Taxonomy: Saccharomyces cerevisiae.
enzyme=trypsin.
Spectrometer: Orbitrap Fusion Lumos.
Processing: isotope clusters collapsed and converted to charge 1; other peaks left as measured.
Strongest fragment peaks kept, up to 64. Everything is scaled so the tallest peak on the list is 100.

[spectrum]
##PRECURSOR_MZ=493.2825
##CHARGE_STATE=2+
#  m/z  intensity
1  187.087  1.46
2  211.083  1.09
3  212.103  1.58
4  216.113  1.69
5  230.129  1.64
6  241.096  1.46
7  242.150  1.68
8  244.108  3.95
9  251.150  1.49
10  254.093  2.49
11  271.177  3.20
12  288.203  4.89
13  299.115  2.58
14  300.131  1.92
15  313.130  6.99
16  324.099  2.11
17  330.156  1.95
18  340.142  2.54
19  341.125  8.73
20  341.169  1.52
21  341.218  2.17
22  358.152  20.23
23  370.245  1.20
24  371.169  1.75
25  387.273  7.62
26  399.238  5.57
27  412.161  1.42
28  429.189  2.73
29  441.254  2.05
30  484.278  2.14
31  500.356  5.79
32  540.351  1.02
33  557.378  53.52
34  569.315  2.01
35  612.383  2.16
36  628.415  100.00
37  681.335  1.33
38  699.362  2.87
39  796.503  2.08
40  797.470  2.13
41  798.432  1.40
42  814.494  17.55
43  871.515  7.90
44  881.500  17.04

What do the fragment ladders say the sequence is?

The precursor appears at m/z 493.2825 with charge 2+; its neutral mass is 984.550 Da.

y series read C-terminus first; origin at water plus a proton (19.018):
y2 288.203: +269.185 = possibly L/I + R
y3 387.273: +99.070 = V
y4 500.356: +113.083 = L/I
y5 557.378: +57.022 = G
y6 628.415: +71.037 = A
y7 814.494: +186.079 = W
y8 871.515: +57.021 = G
What remains between the final y ion and the whole peptide (MH+)? 114.04 = N

b series | from N-terminus | start H+ (1.007):
b(n) 358.152: +357.145 = unidentified residues
b(n) 429.189: +71.037 = A

Putting the steps together: NGWAGLV<gap 269.185>. This is not a full sequence. L is written for L/I.

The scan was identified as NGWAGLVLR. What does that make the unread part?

LR accounts for the 269.185 gap (calc. 269.185).
The whole peptide comes to 984.550 Da, against 984.550 measured.

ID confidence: 99%
Ion assignments:
216.113 internal GW-CO
242.150 internal AGL
244.108 internal GW
271.177 y2-NH3
288.203 y2
330.156 a3
340.142 b3-H2O
341.125 b3-NH3
341.218 internal AGLV
358.152 b3
370.245 y3-NH3
387.273 y3
399.238 y7-NH3^2
412.161 b4-NH3
429.189 b4
484.278 prec-H2O^2
500.356 y4
540.351 y5-NH3
557.378 y5
628.415 y6
681.335 b7-NH3
797.470 y7-NH3
814.494 y7
871.515 y8